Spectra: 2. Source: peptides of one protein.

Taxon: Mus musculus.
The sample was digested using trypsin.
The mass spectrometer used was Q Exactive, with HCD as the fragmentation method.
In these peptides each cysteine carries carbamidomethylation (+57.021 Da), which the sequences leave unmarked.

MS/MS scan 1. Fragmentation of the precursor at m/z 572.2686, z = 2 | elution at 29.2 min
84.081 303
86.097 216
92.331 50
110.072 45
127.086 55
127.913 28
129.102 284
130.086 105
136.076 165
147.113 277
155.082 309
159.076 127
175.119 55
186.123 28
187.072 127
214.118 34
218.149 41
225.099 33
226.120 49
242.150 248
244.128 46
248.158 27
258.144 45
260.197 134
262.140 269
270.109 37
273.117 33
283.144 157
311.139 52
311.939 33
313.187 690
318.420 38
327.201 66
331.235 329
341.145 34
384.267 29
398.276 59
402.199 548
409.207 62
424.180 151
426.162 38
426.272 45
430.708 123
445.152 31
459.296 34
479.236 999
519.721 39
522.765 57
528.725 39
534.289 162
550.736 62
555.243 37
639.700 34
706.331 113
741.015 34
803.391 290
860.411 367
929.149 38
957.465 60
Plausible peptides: {"DAPGPGDSTQAK": "very strong, 99%"}
Explained peaks:
ion	m/z
y10++	479.236
y8++	402.199
y9+	860.411
int. PG	155.082
imm. K-NH3	84.081
y8+	803.391
y1-H2O+	129.102
y1+	147.113
y5+	534.289
int. PGPGD	424.180
b2+	187.072
a2+	159.076
y9++	430.708
y7+	706.331
y1-NH3+	130.086
y10+	957.465
int. PG-CO	127.086
int. APG	226.120
y2+	218.149
int. PGD	270.109
b4+	341.145

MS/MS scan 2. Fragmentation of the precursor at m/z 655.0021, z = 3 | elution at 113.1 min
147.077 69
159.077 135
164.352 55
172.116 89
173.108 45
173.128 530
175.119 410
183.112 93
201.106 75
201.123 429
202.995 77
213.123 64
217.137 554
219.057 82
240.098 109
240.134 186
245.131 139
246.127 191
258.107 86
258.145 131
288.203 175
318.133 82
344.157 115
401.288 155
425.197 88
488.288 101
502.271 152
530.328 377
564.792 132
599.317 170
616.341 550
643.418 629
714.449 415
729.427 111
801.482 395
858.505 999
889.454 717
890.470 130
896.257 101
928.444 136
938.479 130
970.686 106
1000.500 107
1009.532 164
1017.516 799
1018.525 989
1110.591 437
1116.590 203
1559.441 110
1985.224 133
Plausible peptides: {"ASVTESLEQCGSALELLR": "very strong, 99%"}
Explained peaks:
ion	m/z
y8+	858.505
y5+	643.418
int. VT-CO	173.128
int. VT	201.123
y6+	714.449
y1+	175.119
y7+	801.482
y4+	530.328
b3-H2O+	240.134
y2+	288.203
y3+	401.288
b2+	159.077
y10-H2O++	564.792
b3+	258.145
int. EQ-H2O	240.098
int. VT-H2O	183.112
int. EQ	258.107

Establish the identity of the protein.
Nesprin-2 (Syne2, Q6ZWQ0).